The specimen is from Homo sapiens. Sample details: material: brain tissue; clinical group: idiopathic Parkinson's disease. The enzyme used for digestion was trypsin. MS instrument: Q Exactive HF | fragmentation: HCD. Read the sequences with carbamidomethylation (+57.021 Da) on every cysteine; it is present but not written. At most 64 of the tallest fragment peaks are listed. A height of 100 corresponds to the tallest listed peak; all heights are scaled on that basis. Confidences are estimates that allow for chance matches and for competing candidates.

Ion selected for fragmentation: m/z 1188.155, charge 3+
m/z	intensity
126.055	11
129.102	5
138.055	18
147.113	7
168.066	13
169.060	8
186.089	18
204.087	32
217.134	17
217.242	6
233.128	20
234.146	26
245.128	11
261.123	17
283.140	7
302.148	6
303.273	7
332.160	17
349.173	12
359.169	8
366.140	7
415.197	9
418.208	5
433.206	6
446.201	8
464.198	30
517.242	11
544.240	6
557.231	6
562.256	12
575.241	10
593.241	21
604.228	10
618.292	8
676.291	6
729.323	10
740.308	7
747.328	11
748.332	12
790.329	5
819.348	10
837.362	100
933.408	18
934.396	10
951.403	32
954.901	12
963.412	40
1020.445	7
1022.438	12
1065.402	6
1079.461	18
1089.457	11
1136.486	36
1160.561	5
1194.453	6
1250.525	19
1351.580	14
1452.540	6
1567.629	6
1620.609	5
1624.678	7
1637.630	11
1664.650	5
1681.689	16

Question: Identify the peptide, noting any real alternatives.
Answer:
  GQPYATEWSDDESGNPFGGSETNGGANPFEDDSK [0.99]

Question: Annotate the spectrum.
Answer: {"y1-H2O+": 129.10, "y1+": 147.11, "b2-NH3+": 169.06, "b2+": 186.09, "int PF-CO": 217.13, "int PY-CO": 233.13, "y2+": 234.15, "int PF": 245.13, "int PY": 261.12, "b3+": 283.14, "int PFG": 302.15, "int PYA": 332.16, "y3+": 349.17, "int NPF": 359.17, "a4+": 418.21, "int PYAT": 433.21, "b4+": 446.20, "y4+": 464.20, "b5+": 517.24, "int PFGGSE": 575.24, "y5+": 593.24, "int PFEDD": 604.23, "b6+": 618.29, "y13++": 676.29, "b7-H2O+": 729.32, "y6+": 740.31, "b7+": 747.33, "int PYATEW": 748.33, "y7-H2O+": 819.35, "y7+": 837.36, "b8+": 933.41, "y8+": 951.40, "y19-NH3++": 954.90, "y19++": 963.41, "b9+": 1020.45, "y9+": 1022.44, "y10+": 1079.46, "y11+": 1136.49, "y12+": 1250.53, "y13+": 1351.58, "b15-NH3+": 1620.61, "y16+": 1624.68, "b15+": 1637.63, "y17-NH3+": 1664.65, "y17+": 1681.69}

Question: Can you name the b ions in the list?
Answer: b2, b3, b4, b5, b6, b7, b8, b9 and b15.